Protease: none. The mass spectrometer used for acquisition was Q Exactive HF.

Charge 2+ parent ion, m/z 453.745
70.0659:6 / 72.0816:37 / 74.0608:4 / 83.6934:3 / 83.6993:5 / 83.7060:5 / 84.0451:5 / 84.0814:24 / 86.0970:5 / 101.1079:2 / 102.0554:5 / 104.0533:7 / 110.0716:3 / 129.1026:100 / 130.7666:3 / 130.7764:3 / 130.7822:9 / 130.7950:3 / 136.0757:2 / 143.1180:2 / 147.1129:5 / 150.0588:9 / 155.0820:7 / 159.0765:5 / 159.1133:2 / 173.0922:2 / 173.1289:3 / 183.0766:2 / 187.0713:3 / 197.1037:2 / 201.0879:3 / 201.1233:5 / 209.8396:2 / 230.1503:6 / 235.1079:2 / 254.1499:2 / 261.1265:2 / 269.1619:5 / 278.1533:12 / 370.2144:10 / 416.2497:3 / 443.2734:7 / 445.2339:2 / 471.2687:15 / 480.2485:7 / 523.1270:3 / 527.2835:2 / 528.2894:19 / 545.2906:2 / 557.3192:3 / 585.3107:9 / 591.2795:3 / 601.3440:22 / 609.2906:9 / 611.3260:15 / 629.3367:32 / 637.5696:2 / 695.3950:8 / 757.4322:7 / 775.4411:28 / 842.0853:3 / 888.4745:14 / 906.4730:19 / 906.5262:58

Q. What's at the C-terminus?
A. That is methionine (M).

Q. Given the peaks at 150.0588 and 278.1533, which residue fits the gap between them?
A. The peaks are 128.0945 apart, matching lysine (K) with residue mass 128.0950.

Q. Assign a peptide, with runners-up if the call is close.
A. GRSAVGTKM (prob. 99%)

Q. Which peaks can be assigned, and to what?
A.
m/z 150.06: y1+
m/z 278.15: y2+
m/z 471.27: b5+
m/z 528.29: b6+
m/z 629.34: b7+
m/z 757.43: b8+
m/z 261.13: y2-NH3+
m/z 197.10: b2-NH3+
m/z 611.33: b7-H2O+
m/z 370.21: b8-H2O++
m/z 443.27: a5+
m/z 601.34: a7+
m/z 445.23: precursor-NH3++
m/z 72.08: imm(V)
m/z 74.06: imm(T)
m/z 84.08: imm(K-NH3)
m/z 101.11: imm(K)
m/z 104.05: imm(M)

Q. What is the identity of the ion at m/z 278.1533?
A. That's y2+ at m/z 278.1533, in other words the last 2 residues (KM), charge 1+.

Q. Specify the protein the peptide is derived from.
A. Zinc finger MYM-type protein 3 (ZMYM3, Q14202), residues 301 to 309.

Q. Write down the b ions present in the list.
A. b5, b6, b7 and b8.

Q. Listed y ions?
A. y1 and y2.